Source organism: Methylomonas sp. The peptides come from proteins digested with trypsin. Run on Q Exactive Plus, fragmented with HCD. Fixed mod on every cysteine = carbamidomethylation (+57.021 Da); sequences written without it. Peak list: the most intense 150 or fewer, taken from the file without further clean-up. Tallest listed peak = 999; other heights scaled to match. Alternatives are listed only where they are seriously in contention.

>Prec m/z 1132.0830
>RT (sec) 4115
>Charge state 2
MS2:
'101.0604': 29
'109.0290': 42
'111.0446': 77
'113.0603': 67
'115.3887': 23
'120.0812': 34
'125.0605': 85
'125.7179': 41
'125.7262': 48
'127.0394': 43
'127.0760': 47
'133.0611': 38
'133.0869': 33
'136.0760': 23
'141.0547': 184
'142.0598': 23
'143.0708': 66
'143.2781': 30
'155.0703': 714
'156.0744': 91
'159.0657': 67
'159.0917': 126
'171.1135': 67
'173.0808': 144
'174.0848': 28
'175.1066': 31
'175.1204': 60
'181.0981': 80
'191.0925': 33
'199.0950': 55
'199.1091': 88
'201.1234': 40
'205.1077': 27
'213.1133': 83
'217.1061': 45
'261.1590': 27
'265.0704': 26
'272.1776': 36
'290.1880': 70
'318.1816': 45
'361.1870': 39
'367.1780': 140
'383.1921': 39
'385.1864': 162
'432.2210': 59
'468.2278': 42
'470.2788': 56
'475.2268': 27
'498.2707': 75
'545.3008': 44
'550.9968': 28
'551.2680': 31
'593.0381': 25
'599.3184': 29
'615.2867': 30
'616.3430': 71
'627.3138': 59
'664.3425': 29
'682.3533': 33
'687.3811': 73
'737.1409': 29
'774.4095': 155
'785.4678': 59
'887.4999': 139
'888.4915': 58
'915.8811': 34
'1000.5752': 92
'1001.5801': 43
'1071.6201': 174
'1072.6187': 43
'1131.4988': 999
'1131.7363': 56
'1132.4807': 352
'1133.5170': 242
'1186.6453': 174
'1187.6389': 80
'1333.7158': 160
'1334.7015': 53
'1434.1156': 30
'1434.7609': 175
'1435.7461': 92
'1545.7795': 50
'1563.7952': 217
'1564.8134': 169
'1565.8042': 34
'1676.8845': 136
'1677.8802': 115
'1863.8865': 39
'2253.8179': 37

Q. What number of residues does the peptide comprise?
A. The peptide is 21 residues long.

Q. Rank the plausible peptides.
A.
1) TTPTWIETFDALLSAAIAGER - firm, 99%

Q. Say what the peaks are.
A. 175.1204: y1+, 361.1870: y3+, 432.2210: y4+, 545.3008: y5+, 616.3430: y6+, 687.3811: y7+, 774.4095: y8+, 887.4999: y9+, 1000.5752: y10+, 1071.6201: y11+, 1186.6453: y12+, 1333.7158: y13+, 1434.7609: y14+, 1563.7952: y15+, 1676.8845: y16+, 599.3184: y6-NH3+, 1545.7795: y15-H2O+, 383.1921: b4-H2O+, 682.3533: b6-H2O+, 175.1066: a2+, 367.1780: internal PTW-H2O, 385.1864: internal PTW, 498.2707: internal PTWI, 627.3138: internal PTWIE, 120.0812: immonium F, 159.0917: immonium W, 1001.5801: y10+ isotope, 1072.6187: y11+ isotope, 1187.6389: y12+ isotope, 1677.8802: y16+ isotope

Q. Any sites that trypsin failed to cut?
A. It has none.